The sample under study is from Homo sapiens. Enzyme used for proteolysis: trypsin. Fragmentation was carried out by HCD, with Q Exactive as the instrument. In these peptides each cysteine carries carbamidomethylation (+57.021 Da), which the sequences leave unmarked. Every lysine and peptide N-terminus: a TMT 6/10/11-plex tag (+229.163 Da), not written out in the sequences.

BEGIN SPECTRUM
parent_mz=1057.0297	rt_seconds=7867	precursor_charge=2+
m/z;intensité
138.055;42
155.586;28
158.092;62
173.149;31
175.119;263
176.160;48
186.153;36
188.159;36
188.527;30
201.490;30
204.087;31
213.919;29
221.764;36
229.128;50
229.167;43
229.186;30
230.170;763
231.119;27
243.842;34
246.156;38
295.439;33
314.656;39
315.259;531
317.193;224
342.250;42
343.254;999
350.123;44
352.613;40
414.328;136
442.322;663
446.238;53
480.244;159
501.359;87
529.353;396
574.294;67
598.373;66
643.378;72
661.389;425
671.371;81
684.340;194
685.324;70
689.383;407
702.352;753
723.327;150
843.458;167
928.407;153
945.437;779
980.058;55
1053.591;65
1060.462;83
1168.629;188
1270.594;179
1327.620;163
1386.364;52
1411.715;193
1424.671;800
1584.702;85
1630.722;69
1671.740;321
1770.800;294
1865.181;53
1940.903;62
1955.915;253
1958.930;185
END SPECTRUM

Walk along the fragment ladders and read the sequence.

Precursor m/z 1057.0297 at 2+ works out to 2112.045 Da neutral mass.

y series from the C-terminal end, starting value H2O + H+ (19.018):
y1 175.119: +156.101 = R
y2 246.156: +71.037 = A
y3 317.193: +71.037 = A
y4 446.238: +129.045 = E
y5 574.294: +128.056 = Q
y6 702.352: +128.058 = Q
y8 945.437: +243.085 = maybe D + Q, or E + N, or G + W; order not shown
y9 1060.462: +115.025 = D
y11 1270.594: +210.132 = maybe L/I + P; order not shown
y12 1327.620: +57.026 = G
y13 1424.671: +97.051 = P
y14 1584.702: +160.031 = C(+57.02)
y15 1671.740: +87.038 = S
y16 1770.800: +99.060 = V
Difference between MH+ and the last y ion: 342.25 = L/I with the terminal +229.16

b series, read from the N-terminus, beginning at a proton (1.007):
b1 343.254: +342.247 = L/I with the terminal +229.16
b2 442.322: +99.068 = V
b3 529.353: +87.031 = S
b4 689.383: +160.030 = C(+57.02)
b6 843.458: +154.075 = maybe G + P; order not shown
b8 1053.591: +210.133 = maybe L/I + P; order not shown
b9 1168.629: +115.038 = D
b11 1411.715: +243.086 = maybe D + Q, or E + N, or G + W; order not shown

The steps fix LVSCPG[210.133]D[243.086]QQEAAR, where a mass stands for residues that they leave open. Each L may be isoleucine.

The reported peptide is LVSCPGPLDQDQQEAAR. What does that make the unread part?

The gap of 210.133 is PL, calculated 210.137.
The gap of 243.086 is QD, calculated 243.086.
Whole peptide: calculated 2112.047 Da, measured 2112.045.

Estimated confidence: 0.99
Assignments:
m/z 343.254: b1
m/z 1424.671: y13
m/z 945.437: y8
m/z 230.170: cleaved tag
m/z 702.352: y6
m/z 442.322: b2
m/z 315.259: a1
m/z 661.389: a4
m/z 689.383: b4
m/z 529.353: b3
m/z 1671.740: y15
m/z 1770.800: y16
m/z 175.119: y1
m/z 317.193: y3
m/z 684.340: y6-H2O
m/z 1411.715: b11
m/z 1168.629: b9
m/z 1270.594: y11
m/z 843.458: b6
m/z 1327.620: y12
m/z 480.244: PGPLD internal
m/z 928.407: y8-NH3
m/z 414.328: a2
m/z 501.359: a3
m/z 1584.702: y14
m/z 1060.462: y9
m/z 671.371: b4-H2O
m/z 685.324: y6-NH3
m/z 574.294: y5
m/z 1053.591: b8
m/z 158.092: y1-NH3
m/z 446.238: y4
m/z 229.128: y2-NH3
m/z 246.156: y2